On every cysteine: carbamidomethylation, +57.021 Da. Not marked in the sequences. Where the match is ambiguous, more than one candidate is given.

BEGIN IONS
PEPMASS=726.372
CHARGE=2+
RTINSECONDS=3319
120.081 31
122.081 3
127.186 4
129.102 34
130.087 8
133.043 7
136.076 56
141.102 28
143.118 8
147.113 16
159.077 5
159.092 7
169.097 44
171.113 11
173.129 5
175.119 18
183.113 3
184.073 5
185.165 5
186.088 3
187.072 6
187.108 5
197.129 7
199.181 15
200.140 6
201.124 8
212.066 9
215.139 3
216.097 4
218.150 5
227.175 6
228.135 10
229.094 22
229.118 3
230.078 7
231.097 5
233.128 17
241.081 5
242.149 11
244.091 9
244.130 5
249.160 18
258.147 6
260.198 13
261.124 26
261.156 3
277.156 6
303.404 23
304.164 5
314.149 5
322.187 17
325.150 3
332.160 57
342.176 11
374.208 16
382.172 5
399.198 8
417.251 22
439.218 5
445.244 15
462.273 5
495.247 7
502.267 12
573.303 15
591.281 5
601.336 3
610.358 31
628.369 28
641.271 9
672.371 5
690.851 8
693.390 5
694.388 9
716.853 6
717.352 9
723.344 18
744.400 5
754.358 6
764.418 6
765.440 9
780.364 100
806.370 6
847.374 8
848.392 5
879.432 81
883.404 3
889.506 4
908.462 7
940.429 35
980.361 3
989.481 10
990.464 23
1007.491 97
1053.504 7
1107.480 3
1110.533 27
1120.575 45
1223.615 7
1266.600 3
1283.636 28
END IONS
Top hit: APYIQVGGNTEFR [secure, 99%]
Modified residues: none
Chemical formula: C65H98N18O20
Explained intensity: 63%
Bonds covered: 9 of 12
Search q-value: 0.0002
Precursor neutral mass: 1450.729 Da
Order taken from the database: G8-E11
Annotation:
imm(F): 120.08
imm(Y): 136.08
a2: 141.10
b2: 169.10
y1: 175.12
internal QV-28: 200.14
internal NT: 216.10
internal QV: 228.14
internal GGN: 229.09
internal TE: 231.10
internal PY-28: 233.13
internal IQ: 242.15
internal YI-28: 249.16
internal PY: 261.12
internal YI: 277.16
a3: 304.16
b3-18: 314.15
y2: 322.19
b3: 332.16
internal QVGG: 342.18
internal PYI: 374.21
y7-17^2: 382.17
a4: 417.25
b4: 445.24
y9-18^2: 495.25
internal PYIQ: 502.27
b5: 573.30
internal PYIQV: 601.34
b6: 672.37
y12^2: 690.85
y6: 723.34
y7: 780.36
y8: 879.43
y9-18: 989.48
y9-17: 990.46
y9: 1007.49
y10: 1120.58
y11-17: 1266.60
y11: 1283.64

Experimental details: Protease used: trypsin. The spectra were recorded with HCD fragmentation.